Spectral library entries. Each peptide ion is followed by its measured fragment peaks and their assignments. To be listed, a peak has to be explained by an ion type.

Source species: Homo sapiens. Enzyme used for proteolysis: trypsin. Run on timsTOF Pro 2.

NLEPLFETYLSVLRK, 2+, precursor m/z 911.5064
357.174 50 "b3"
602.394 49 "y5"
684.891 16 "y11(2+)"
714.380 40 "b6"
715.476 83 "y6"
789.437 19 "y13-17(2+)"
843.412 11 "b7"
878.540 42 "y7"
979.581 41 "y8"
1108.631 74 "y9"
1255.702 104 "y10"
1465.833 728 "y12"
1594.870 112 "y13"
1822.003 999 "parent"
Confidence: 99%

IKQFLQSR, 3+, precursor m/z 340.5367
262.150 525 "y2"
370.245 124 "b3"
389.215 130 "int QFL"
390.212 526 "y3"
453.759 95 "y7(2+)"
503.303 380 "y4"
632.362 235 "y5-18"
633.331 506 "y5-17"
650.361 999 "y5"
778.408 252 "y6"
828.448 329 "b7-17"
Confidence: 99%

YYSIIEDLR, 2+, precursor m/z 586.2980
288.202 71 "y2"
299.137 107 "a2"
371.210 30 "y6-17(2+)"
396.155 24 "b3-18"
414.167 52 "b3"
504.763 14 "y8(2+)"
532.266 85 "y4"
628.340 19 "y5-17"
645.351 324 "y5"
758.441 161 "y6"
845.469 999 "y7"
990.511 40 "y8-18"
1008.533 195 "y8"
Confidence: 99%